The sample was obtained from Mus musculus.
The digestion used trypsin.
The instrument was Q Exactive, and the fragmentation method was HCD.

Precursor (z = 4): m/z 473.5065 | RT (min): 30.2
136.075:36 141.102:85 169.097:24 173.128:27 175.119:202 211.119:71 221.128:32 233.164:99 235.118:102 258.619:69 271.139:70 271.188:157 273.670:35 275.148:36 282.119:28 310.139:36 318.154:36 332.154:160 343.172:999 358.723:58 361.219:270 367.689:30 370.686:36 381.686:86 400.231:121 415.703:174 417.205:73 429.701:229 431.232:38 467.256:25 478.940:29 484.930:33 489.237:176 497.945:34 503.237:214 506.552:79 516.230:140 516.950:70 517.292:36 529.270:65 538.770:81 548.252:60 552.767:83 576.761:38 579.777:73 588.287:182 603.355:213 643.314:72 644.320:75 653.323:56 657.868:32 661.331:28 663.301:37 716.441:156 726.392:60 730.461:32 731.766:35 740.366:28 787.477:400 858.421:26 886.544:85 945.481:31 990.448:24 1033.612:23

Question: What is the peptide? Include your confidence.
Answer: ARDPHSGHFVALK[GG]SVR - near certain, 99%

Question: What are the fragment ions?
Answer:
175.12	y(1)
361.22	y(3)
603.36	y(4)
716.44	y(5)
358.72	y(5)^2
787.48	y(6)
886.54	y(7)
1033.61	y(8)
657.87	y(11)^2
726.39	y(12)^2
516.95	y(13)^3
343.17	b(3)
429.70	b(8)^2
503.24	b(9)^2
552.77	b(10)^2
588.29	b(11)^2
211.12	b(2)-NH3
579.78	b(11)-NH3^2
235.12	PH internal
282.12	HSG internal
516.23	PHSGH internal
663.30	PHSGHF internal

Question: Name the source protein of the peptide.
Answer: Cyclin-dependent kinase 4 (Cdk4, P30285), residues 23 to 38.

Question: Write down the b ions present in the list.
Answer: b3, b8, b9, b10 and b11.

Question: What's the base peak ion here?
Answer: The ion at m/z 343.172 is b(3), corresponding to the first 3 residues (ARD), charge 1+.

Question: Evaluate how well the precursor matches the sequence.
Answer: A theoretical m/z of 473.5066 puts the error at -0.2 ppm.